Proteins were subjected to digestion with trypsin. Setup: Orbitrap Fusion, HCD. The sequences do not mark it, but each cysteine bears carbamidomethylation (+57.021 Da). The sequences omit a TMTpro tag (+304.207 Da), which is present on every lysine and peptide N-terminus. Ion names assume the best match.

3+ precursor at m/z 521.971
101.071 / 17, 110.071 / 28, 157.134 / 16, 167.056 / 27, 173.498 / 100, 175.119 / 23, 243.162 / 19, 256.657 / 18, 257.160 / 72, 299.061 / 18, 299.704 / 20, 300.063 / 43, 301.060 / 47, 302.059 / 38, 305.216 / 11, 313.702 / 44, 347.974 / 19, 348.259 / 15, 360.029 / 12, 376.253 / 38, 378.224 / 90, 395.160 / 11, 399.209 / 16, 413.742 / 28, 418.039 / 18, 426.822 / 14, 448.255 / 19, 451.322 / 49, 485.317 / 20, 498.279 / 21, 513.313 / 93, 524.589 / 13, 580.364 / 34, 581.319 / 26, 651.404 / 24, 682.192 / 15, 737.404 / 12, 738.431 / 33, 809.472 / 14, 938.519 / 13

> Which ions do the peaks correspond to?
451.322 [y1 +K], 580.364 [y2 +E], 651.404 [y3 +A], 738.431 [y4 +S], 809.472 [y5 +A], 938.519 [y6 +E], 376.253 [b1 +A], 513.313 [b2 +H], 257.160 [b2++], 313.702 [b3++ +L], 378.224 [b4++ +E], 413.742 [b5++ +A], 448.255 [b6-H2O++], 348.259 [a1], 485.317 [a2], 110.071 [immonium H], 305.216 [tag ion]

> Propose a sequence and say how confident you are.
AHLEASAEK [very high, 99%]

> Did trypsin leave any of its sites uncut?
Zero.

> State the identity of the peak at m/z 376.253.
m/z 376.253, ion b1, the first residue (A), charge 1+.

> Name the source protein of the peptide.
Utrophin (Utrn, E9Q6R7), residues 2550 to 2558; it is shared, with other genes numbering 1.